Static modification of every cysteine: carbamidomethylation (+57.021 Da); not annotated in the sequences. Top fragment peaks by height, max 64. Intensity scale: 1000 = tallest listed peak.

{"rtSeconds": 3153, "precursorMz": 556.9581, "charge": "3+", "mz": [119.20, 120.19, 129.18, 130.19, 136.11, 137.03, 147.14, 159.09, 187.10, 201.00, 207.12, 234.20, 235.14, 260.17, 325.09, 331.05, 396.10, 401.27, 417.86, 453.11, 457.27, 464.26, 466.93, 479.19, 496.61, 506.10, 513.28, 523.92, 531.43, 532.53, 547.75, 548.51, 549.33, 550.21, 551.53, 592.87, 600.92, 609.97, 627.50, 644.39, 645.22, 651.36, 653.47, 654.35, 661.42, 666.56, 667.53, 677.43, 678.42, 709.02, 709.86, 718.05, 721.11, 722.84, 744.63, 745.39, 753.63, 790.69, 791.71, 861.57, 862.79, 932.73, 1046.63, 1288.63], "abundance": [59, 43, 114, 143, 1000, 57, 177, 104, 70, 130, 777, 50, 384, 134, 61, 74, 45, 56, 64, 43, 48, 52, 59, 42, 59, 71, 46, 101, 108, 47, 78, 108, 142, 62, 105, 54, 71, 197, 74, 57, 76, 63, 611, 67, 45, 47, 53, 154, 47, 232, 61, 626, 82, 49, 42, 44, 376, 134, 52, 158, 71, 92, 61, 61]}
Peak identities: 147.14 = y1 | 260.17 = y2 | 549.33 = y5 | 677.43 = y6 | 790.69 = y7 | 861.57 = y8 | 932.73 = y9 | 466.93 = y9 2+ | 1046.63 = y10 | 523.92 = y10 2+ | 609.97 = y12 2+ | 653.47 = y13 2+ | 718.05 = y14 2+ | 753.63 = y15 2+ | 235.14 = b2 | 129.18 = y1-H2O | 130.19 = y1-NH3 | 531.43 = y5-H2O | 600.92 = y12-H2O 2+ | 644.39 = y13-H2O 2+ | 709.02 = y14-H2O 2+ | 207.12 = a2 | 136.11 = imm. Y | 532.53 = y5-H2O isotope | 550.21 = y5 isotope | 678.42 = y6 isotope | 791.71 = y7 isotope
Plausible peptides:
1. YAESGDNAALKAFAIK - 0.99
Elemental formula: C75H117N19O24 | Explained intensity: 72% | Protein: DUF305 domain-containing protein (BK022_13360, A0A1S1P4R1) | Residues: 147-162 | Protein's organism: Methylorubrum extorquens

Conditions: The sample was prepared from Methylorubrum extorquens PA1. Proteolytic enzyme: trypsin. Spectra were recorded on Orbitrap Fusion using HCD fragmentation. Expect fragment mass errors of up to 0.5 m/z.